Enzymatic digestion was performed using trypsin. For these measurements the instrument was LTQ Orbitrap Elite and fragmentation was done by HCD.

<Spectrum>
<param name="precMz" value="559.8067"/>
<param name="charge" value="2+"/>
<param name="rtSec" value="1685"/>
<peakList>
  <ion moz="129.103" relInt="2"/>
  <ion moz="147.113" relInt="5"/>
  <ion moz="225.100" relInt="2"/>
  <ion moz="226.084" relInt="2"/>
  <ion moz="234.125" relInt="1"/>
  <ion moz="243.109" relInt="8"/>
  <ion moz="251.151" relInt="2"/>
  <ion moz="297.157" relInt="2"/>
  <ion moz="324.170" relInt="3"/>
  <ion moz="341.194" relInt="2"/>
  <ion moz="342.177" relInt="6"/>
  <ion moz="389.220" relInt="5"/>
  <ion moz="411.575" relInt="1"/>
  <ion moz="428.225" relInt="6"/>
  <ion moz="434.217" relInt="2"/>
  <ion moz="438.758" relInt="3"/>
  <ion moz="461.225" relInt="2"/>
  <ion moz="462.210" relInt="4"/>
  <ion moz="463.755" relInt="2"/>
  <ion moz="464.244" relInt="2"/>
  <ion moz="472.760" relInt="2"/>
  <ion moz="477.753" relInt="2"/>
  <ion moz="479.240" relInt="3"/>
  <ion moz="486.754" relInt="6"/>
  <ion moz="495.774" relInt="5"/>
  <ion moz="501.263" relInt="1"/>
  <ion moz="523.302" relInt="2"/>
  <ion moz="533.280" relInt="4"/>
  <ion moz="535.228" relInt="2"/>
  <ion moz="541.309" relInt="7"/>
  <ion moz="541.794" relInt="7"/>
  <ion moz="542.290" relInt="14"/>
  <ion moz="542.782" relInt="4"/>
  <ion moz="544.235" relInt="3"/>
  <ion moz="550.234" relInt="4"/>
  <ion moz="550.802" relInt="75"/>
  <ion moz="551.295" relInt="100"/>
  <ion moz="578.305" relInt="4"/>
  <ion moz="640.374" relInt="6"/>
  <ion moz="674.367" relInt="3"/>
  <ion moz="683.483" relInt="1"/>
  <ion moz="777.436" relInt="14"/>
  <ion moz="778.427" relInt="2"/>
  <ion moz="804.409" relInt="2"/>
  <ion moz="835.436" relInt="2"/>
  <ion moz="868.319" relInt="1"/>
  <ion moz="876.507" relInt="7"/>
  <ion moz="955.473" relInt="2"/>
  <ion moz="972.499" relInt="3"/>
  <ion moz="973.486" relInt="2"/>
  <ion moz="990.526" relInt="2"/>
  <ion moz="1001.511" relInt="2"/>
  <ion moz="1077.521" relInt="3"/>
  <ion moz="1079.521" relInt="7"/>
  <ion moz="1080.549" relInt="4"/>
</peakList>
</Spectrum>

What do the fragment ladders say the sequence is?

Precursor: m/z 559.8067; charge: 2+; neutral mass: 1117.599 Da.

For the y series, read from the C-terminus and start from water plus a proton (19.018):
y1 147.113: +128.095 = K
y3 341.194: +194.081 = perhaps G + H (order unknown)
y4 428.225: +87.031 = S
y5 541.309: +113.084 = L/I
y6 640.374: +99.065 = V
y7 777.436: +137.062 = H
y8 876.507: +99.071 = V
Final y -> MH+: 242.10 = perhaps N + Q (order unknown)

b ladder (N-terminus first), start = proton (1.007):
b2 243.109: +242.102 = perhaps N + Q (order unknown)
b3 342.177: +99.068 = V
b4 479.240: +137.063 = H
b5 578.305: +99.065 = V
b7 778.427: +200.122 = perhaps L/I + S, or T + V (order unknown)
b8 835.436: +57.009 = G
b9 972.499: +137.063 = H
Going from the last b ion to the whole peptide (MH+ minus water): 128.10 = K

Result: <242.102>VHVLSGHK, incomplete where a mass is shown. I and L are not distinguished.

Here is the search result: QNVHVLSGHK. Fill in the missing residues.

QN accounts for the 242.102 gap (calc. 242.102).
Whole peptide: calculated 1117.599 Da, measured 1117.599.

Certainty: firm, 99%
Explained peaks: 129.103 (y1-H2O), 147.113 (y1), 225.100 (b2-H2O), 226.084 (b2-NH3), 243.109 (b2), 324.170 (b3-H2O), 341.194 (y3), 342.177 (b3), 389.220 (y7++), 428.225 (y4), 438.758 (y8++), 461.225 (b4-H2O), 462.210 (b4-NH3), 477.753 (b9-H2O++), 479.240 (b4), 486.754 (b9++), 495.774 (y9++), 523.302 (y5-H2O), 541.309 (y5), 550.802 (precursor-H2O++), 551.295 (precursor-NH3++), 578.305 (b5), 640.374 (y6), 674.367 (b6-NH3), 777.436 (y7), 778.427 (b7), 835.436 (b8), 876.507 (y8), 955.473 (b9-NH3), 972.499 (b9)